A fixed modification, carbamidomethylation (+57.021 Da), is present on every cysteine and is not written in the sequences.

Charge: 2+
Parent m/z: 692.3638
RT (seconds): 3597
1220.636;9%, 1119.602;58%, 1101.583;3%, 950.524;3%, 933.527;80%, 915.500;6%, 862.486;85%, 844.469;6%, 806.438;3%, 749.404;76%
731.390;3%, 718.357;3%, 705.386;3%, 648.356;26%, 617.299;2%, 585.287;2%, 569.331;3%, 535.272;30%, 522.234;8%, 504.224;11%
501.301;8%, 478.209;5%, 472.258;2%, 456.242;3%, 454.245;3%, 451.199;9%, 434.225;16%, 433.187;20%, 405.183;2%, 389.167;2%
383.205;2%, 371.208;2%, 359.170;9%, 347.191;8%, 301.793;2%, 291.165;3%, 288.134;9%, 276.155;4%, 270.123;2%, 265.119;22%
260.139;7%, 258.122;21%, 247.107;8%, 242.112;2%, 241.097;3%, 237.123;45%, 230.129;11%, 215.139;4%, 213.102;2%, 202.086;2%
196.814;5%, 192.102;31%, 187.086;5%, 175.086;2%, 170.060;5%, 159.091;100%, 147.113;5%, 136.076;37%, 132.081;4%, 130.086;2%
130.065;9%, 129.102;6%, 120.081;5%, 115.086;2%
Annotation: 147.113 -> y1 +K, 276.155 -> y2 +E, 347.191 -> y3 +A, 434.225 -> y4 +S, 535.272 -> y5 +T, 648.356 -> y6 +I, 749.404 -> y7 +T, 862.486 -> y8 +L, 933.527 -> y9 +A, 1119.602 -> y10 +W, 265.119 -> b2 +YT, 451.199 -> b3 +W, 522.234 -> b4 +A, 129.102 -> y1-H2O, 130.086 -> y1-NH3, 731.390 -> y7-H2O, 844.469 -> y8-H2O, 1101.583 -> y10-H2O, 247.107 -> b2-H2O, 433.187 -> b3-H2O, 504.224 -> b4-H2O, 718.357 -> b6-H2O, 237.123 -> a2, 215.139 -> int LT, 230.129 -> int WA-CO, 258.122 -> int WA, 260.139 -> int TW-CO, 270.123 -> int TW-H2O, 288.134 -> int TW, 359.170 -> int TWA, 371.208 -> int WAL, 389.167 -> int TSAE, 472.258 -> int TWAL, 136.076 -> Imm-Y, 159.091 -> Imm-W
Candidates: {"YTWALTITSAEK": "near certain, 99%"}
Mods: none
Chemical formula: C64H98N14O20
Calculated monoisotopic mass: 1382.7082 Da
Precursor error: +3.5 ppm
Bond coverage: 10 of 11
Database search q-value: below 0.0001
Protein: GmrSD restriction endonucleases C-terminal domain-containing protein (SMACR_07854, A0A8S8ZGZ0)
Species: Sordaria macrospora
Stretches of unproven order: Y1-T2

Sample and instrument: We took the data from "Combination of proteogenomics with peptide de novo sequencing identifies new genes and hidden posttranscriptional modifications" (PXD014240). The origin of the sample is Sordaria macrospora. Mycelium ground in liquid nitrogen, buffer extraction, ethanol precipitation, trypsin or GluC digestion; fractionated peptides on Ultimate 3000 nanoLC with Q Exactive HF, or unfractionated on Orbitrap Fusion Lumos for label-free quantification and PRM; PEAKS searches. Recorded for this sample: strain: R19027 (wild type); genotype: wild type; genome: PRJNA391581; material: mycelium; time: 7 days; medium: BMM liquid medium; method: trypsin digestion, pH 8. The sample was digested using trypsin.